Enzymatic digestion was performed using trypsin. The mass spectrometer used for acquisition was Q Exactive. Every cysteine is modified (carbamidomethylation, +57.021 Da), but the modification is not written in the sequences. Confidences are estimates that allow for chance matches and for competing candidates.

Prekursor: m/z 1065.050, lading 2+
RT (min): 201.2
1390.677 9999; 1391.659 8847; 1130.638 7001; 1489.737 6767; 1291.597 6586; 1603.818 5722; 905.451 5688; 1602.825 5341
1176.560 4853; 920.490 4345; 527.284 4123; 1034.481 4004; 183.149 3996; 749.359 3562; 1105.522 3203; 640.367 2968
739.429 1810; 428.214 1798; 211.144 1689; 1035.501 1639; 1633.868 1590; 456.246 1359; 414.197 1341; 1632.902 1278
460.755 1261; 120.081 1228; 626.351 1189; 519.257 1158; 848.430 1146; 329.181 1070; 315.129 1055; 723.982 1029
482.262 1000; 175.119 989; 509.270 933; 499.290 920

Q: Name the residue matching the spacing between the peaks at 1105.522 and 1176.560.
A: Peak-to-peak difference 71.038; matches alanine (A), residue mass 71.037.

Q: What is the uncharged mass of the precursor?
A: The m/z less the proton mass (1.00728), all multiplied by 2, is 2128.085 Da.

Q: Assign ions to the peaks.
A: 175.119 y1; 519.257 y4; 749.359 y6; 848.430 y7; 905.451 y8; 1034.481 y9; 1105.522 y10; 1176.560 y11; 1291.597 y12; 1390.677 y13; 1489.737 y14; 1602.825 y15; 428.214 b5; 527.284 b6; 640.367 b7; 739.429 b8; 509.270 b6-H2O; 499.290 a6; 315.129 ADGA internal; 1603.818 y15 M+1

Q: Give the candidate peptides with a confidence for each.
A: IADGAVLVVDAAEGVMVNTER
Match confidence: very strong